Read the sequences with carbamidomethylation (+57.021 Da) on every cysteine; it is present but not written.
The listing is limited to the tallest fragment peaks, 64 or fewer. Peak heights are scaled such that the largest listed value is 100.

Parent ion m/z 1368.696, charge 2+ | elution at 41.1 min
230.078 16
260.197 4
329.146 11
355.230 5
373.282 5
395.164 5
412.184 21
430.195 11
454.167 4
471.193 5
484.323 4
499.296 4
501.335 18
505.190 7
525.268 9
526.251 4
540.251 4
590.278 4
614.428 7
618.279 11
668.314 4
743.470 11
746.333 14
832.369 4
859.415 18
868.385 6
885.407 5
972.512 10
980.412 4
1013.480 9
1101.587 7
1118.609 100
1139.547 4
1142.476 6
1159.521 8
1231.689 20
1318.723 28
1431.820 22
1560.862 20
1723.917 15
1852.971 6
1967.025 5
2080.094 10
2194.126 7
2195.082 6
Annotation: b2+ at 230.08, y2+ at 260.20, b3+ at 329.15, y3+ at 373.28, b4-H2O+ at 412.18, b4+ at 430.20, internal NNNQ at 471.19, y4+ at 501.34, internal PYDE at 505.19, b5-H2O+ at 525.27, b5-NH3+ at 526.25, y5+ at 614.43, internal PYDEI at 618.28, y6+ at 743.47, internal PYDEIQ at 746.33, b8-NH3+ at 868.39, b8+ at 885.41, b9+ at 1013.48, y9-NH3+ at 1101.59, y9+ at 1118.61, b10-NH3+ at 1159.52, y10+ at 1231.69, y11+ at 1318.72, y12+ at 1431.82, y13+ at 1560.86, y14+ at 1723.92, y17+ at 2080.09, y18+ at 2194.13
Hits: {"DNVTLNNNQYELSLPYDEIQLIK": 0.99}
Matched intensity: 81%; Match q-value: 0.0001

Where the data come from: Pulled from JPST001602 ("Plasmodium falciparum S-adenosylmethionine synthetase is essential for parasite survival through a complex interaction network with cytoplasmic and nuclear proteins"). enzyme=trypsin. Tandem mass spectra were obtained by HCD.